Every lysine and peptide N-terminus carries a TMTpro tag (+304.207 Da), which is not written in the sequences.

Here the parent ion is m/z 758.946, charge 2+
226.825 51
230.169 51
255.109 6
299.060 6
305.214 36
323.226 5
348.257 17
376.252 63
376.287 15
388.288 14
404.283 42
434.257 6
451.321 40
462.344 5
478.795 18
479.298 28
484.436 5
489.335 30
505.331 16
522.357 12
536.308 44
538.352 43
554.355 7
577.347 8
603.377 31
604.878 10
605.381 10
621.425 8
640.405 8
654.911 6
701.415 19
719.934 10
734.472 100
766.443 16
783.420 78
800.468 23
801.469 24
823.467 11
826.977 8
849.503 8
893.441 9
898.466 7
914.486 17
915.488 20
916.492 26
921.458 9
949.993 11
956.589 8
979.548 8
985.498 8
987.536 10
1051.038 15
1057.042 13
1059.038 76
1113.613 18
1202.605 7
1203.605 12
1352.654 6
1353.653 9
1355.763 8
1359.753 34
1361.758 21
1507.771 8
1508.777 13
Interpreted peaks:
| m/z | ion |
|---|---|
| 451.321 | y1 +K |
| 538.352 | y2 +S |
| 734.472 | y4 +PV |
| 849.503 | y5 +D |
| 1113.613 | y7 +TY |
| 404.283 | b1 +V |
| 505.331 | b2 +T |
| 783.420 | b4 +YD |
| 979.548 | b6 +PV |
| 376.287 | a1 |
| 640.405 | a3 |
| 305.214 | tag ion |
Likeliest peptide: VTYDPVSK
Match probability: 0.99
Other possibilities: none
Elemental formula: C57[13C]14H115N11[15N]4O20; Theoretical neutral mass: 1515.8794 Da; Share of listed intensity explained: 31%; Precursor neutral mass: 1515.877 Da; Order not fixed by the main ion series: P5-V6
Another precursor seems to contribute: AINYGYTDDRVYSK, charge 3, m/z 758.40; its peaks: b2 489.335, b3 603.377, y3 701.415, b4 766.443, b5 823.467, y5 956.589, b8 1202.605, y10 1507.771

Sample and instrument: Cleavage enzyme: trypsin. Measurements were performed with Orbitrap Fusion Lumos as the instrument.